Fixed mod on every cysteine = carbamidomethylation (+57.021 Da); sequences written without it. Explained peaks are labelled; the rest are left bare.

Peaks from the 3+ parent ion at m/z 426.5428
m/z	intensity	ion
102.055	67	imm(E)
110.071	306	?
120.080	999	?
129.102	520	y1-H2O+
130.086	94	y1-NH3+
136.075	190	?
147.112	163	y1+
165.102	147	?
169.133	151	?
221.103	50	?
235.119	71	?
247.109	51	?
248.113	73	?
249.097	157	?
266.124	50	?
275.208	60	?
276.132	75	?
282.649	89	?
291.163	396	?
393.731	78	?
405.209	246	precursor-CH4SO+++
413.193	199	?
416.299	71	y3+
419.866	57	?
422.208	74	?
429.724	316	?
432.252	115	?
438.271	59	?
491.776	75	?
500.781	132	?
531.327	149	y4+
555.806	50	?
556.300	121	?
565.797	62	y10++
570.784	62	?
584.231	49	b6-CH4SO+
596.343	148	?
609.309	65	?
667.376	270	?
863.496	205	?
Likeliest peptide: M[Oxidation]AENEGVDIRK
Probability: 90%
Other contenders: none in contention
Chemical formula: C51H88N16O20S
Monoisotopic mass: 1276.6082 Da
Another precursor seems to contribute: FQHPVAGTYKK (3+, m/z 425.90): 275.208 = y2+; 276.132 = b2+; 413.193 = b3+; 438.271 = y3+; 596.343 = y5+; 667.376 = y6+; 863.496 = y8+

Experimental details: Protease for the digest: trypsin. Instrument = Orbitrap Exploris 480; fragmentation = HCD.